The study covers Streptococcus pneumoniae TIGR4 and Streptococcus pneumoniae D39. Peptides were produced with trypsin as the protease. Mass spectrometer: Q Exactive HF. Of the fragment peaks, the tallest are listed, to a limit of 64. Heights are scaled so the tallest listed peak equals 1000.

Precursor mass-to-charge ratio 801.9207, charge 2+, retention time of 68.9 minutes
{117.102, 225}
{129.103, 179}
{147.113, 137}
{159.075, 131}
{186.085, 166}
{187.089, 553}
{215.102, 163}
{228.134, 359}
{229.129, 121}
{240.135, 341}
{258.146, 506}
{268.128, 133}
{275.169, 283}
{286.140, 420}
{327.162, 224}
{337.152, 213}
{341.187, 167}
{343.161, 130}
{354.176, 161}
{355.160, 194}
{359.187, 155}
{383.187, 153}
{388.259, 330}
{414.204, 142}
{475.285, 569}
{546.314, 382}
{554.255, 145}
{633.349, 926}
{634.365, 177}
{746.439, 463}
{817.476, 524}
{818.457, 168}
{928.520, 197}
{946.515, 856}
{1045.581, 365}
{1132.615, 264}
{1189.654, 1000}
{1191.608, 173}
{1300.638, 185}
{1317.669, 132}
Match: ADVQGSVEALSASLQK
Reliability: 99%
Monoisotopic mass: 1601.8261 Da
Error: +0.5 ppm
Backbone bonds with an ion: 13 of 15
Protein's organism: Streptococcus pneumoniae
Precursor neutral mass: 1601.827 Da
Residues whose order the peaks leave open: A1-V3
Annotation: 129.103 -> y1-H2O, 147.113 -> y1, 159.075 -> a2, 186.085 -> int(QG), 215.102 -> int(DV), 228.134 -> int(VQ), 258.146 -> a3, 268.128 -> b3-H2O, 275.169 -> y2, 286.140 -> b3, 343.161 -> int(DVQ), 388.259 -> y3, 414.204 -> b4, 475.285 -> y4, 546.314 -> y5, 633.349 -> y6, 746.439 -> y7, 817.476 -> y8, 928.520 -> y9-H2O, 946.515 -> y9, 1045.581 -> y10, 1132.615 -> y11, 1189.654 -> y12